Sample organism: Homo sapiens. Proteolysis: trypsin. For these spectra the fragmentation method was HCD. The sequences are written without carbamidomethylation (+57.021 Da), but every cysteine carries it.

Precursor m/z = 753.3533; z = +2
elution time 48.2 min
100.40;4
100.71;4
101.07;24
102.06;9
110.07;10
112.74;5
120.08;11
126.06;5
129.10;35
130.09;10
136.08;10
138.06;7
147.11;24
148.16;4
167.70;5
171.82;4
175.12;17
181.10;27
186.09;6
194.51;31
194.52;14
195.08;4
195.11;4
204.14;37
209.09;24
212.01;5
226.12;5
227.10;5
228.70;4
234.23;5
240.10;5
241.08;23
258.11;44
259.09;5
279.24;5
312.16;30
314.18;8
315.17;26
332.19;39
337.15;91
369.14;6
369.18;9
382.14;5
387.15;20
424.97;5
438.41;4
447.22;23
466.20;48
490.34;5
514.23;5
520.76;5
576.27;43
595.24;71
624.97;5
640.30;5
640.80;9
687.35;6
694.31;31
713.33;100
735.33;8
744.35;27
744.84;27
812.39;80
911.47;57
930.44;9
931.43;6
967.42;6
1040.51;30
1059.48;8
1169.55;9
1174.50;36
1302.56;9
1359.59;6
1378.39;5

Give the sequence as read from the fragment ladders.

The precursor ion at m/z 753.3533 carries charge 2+, so its neutral mass is 1504.692 Da.

With water plus a proton (19.018) as the starting point, the y ladder from the C-terminus reads:
y1 147.11: +128.09 = K
y2 204.14: +57.03 = G
y3 332.19: +128.05 = Q
y4 447.22: +115.03 = D
y5 576.27: +129.05 = E
y6 713.33: +137.06 = H
y7 812.39: +99.06 = V
y8 911.47: +99.08 = V
y9 1040.51: +129.04 = E
y10 1169.55: +129.04 = E
Spacing between the final y ion and MH+: 336.15 = an unread stretch

The b-ion series, read from the N-terminus, with a start of 1.007 (one proton):
b2 209.09: +208.08 = tentatively A + H, order unknown
b3 337.15: +128.06 = Q
b4 466.20: +129.05 = E
b5 595.24: +129.04 = E
b6 694.31: +99.07 = V
b8 930.44: +236.13 = tentatively H + V, order unknown
b9 1059.48: +129.04 = E
b10 1174.50: +115.02 = D
b11 1302.56: +128.06 = Q
b12 1359.59: +57.03 = G
Last b ion to MH+ minus water: 128.10 = K

Sequence with mass gaps: <208.08>QEEVVHEDQGK.

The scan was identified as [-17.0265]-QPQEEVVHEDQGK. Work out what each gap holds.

[-17.0265]-QP weighs 208.085, for the gap of 208.08.
Its calculated mass is 1504.679 Da, and the precursor gives 1504.692.

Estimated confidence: confident, 99%
Fragment ions:
- 147.11: y1
- 204.14: y2
- 332.19: y3
- 447.22: y4
- 576.27: y5
- 713.33: y6
- 812.39: y7
- 911.47: y8
- 1040.51: y9
- 520.76: y9++
- 1169.55: y10
- 209.09: b2
- 337.15: b3
- 466.20: b4
- 595.24: b5
- 694.31: b6
- 930.44: b8
- 1059.48: b9
- 1174.50: b10
- 1302.56: b11
- 1359.59: b12
- 129.10: y1-H2O
- 130.09: y1-NH3
- 314.18: y3-H2O
- 315.17: y3-NH3
- 640.30: y11-H2O++
- 640.80: y11-NH3++
- 181.10: a2
- 744.35: precursor-H2O++
- 744.84: precursor-NH3++
- 186.09: internal QG
- 226.12: internal PQ
- 240.10: internal QE-H2O
- 241.08: internal EE-H2O
- 258.11: internal QE
- 259.09: internal EE
- 369.14: internal QEE-H2O
- 382.14: internal HED
- 387.15: internal QEE
- 101.07: imm. Q
- 102.06: imm. E
- 110.07: imm. H